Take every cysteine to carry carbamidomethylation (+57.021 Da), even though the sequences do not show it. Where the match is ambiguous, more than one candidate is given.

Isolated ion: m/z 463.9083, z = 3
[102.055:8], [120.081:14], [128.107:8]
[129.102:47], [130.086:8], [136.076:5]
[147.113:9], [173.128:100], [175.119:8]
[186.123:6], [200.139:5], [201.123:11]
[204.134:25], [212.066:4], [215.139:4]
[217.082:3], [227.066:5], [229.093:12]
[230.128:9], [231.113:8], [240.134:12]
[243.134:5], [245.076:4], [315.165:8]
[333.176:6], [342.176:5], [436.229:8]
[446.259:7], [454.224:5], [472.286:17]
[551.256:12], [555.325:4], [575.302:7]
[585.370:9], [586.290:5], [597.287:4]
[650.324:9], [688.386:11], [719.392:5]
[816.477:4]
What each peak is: 147.113 [y(1)], 204.134 [y(2)], 333.176 [y(3)], 446.259 [y(4)], 575.302 [y(5)], 688.386 [y(6)], 816.477 [y(7)], 201.123 [b(2)], 129.102 [y(1)-H2O], 130.086 [y(1)-NH3], 186.123 [y(2)-H2O], 315.165 [y(3)-H2O], 586.290 [y(10)-H2O++], 173.128 [a(2)], 215.139 [IE-CO internal], 217.082 [ED-CO internal], 227.066 [ED-H2O internal], 243.134 [IE internal], 245.076 [ED internal], 102.055 [imm. E]
Possible peptides: {"SIEDEKIELEGK": "99%"}
Mods: none
Molecular formula: C59H100N14O24
Theoretical neutral mass: 1388.7035 Da
Precursor mass error: -0.3 ppm
Share of listed intensity explained: 64%
Backbone bonds with an ion: 8 of 11
Protein match: GrpE protein homolog (LOC100820521, K7MXZ0)
Neutral mass: 1388.703 Da

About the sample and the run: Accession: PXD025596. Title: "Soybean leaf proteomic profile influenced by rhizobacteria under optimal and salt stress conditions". Sample source (organism): Glycine max. Sample details: material: leaf; setting: growth chamber, vermiculite; time: 28 days after planting. Protein cleavage by trypsin. Spectrometer: Q Exactive HF.